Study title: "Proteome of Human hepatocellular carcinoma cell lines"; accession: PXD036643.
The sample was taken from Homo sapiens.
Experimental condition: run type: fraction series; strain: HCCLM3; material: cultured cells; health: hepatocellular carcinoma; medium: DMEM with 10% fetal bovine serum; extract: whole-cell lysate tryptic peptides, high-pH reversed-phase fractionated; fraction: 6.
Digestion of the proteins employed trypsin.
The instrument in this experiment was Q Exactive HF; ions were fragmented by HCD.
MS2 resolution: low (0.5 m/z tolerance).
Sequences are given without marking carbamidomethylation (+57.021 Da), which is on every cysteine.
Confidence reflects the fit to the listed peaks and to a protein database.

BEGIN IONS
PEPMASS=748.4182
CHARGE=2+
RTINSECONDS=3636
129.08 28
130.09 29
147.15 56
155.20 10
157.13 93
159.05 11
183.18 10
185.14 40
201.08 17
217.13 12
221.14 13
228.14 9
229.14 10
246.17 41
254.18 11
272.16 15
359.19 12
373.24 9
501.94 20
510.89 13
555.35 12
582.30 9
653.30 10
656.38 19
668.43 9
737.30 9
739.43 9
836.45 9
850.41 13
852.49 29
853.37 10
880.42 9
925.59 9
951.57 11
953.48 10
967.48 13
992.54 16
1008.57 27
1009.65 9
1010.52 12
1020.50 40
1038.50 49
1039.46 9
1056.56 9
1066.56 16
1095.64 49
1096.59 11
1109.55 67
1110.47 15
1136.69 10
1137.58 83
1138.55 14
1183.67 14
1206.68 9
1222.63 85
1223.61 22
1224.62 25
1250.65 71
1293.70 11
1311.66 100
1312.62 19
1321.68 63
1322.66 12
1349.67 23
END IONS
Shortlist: no reliable match
Measured neutral mass: 1494.822 Da